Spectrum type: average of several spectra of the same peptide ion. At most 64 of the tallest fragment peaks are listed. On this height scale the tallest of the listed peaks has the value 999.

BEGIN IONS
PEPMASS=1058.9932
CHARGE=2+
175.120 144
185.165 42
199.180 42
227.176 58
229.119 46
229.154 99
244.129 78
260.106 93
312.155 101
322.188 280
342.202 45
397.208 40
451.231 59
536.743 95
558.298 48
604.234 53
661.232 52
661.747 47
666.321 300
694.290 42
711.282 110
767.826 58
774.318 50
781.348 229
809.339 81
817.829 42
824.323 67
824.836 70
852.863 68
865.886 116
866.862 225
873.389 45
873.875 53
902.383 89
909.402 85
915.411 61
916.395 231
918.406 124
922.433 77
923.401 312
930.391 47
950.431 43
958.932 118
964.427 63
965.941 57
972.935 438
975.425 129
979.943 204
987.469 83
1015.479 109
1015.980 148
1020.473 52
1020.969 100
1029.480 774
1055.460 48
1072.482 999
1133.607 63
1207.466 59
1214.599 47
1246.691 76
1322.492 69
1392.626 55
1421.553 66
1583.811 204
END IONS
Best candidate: LC(cam)EVLIVDCPGHDSQEFR
Certainty: 0.99
Order not shown by the fragments: L1-C2, E3-C9, S14-Q15
Explained peaks: 1072.482 y9, 666.321 y5, 322.188 y2, 781.348 y6, 175.120 y1, 975.425 y8, 918.406 y7, 536.743 y9(2+), 922.433 y16(2+), 451.231 y3, 1055.460 y9-NH3, 342.202 EVL internal

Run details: Sample from Escherichia coli. Note that fragmentation was by HCD.